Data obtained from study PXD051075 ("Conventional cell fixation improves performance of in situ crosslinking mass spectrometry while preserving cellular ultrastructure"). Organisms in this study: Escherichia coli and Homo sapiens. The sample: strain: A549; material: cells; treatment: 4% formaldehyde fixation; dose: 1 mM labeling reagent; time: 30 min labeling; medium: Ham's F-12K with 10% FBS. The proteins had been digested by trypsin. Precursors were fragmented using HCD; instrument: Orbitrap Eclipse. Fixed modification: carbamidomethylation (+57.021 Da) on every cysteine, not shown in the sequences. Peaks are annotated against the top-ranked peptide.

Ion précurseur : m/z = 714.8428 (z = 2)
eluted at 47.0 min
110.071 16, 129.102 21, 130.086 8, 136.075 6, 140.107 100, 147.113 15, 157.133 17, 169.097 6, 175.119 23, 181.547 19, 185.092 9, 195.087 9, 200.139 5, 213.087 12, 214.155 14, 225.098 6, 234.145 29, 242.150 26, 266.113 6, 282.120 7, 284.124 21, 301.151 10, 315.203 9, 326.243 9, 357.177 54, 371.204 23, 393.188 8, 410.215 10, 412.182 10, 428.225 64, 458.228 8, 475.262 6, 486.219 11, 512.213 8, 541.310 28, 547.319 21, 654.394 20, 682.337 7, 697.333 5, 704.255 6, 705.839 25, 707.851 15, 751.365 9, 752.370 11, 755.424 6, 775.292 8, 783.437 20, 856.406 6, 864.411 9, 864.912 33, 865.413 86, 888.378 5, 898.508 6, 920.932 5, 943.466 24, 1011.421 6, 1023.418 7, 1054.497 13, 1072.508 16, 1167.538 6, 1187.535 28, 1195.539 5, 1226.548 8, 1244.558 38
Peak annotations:
mz,ion
147.113,y1+
234.145,y2+
371.204,y3+
428.225,y4+
541.310,y5+
654.394,y6+
783.437,y7+
943.466,y8+
1072.508,y9+
1187.535,y10+
1244.558,y11+
242.150,b2+
357.177,b3+
486.219,b4+
775.292,b6+
888.378,b7+
1195.539,b10+
129.102,y1-H2O+
130.086,y1-NH3+
410.215,y4-H2O+
1054.497,y9-H2O+
1226.548,y11-H2O+
157.133,a1+
214.155,a2+
458.228,a4+
1167.538,a10+
705.839,p-H2O++
195.087,internal GH
225.098,internal HS
282.120,internal GHS
110.071,imm H
Sequence: K[Propionyl]GDECELLGHSK (medium, 75%); alternatively [Propionyl]-KGDECELLGHSK (very low, 10%)
Organism: Homo sapiens
Neutral mass: 1427.671 Da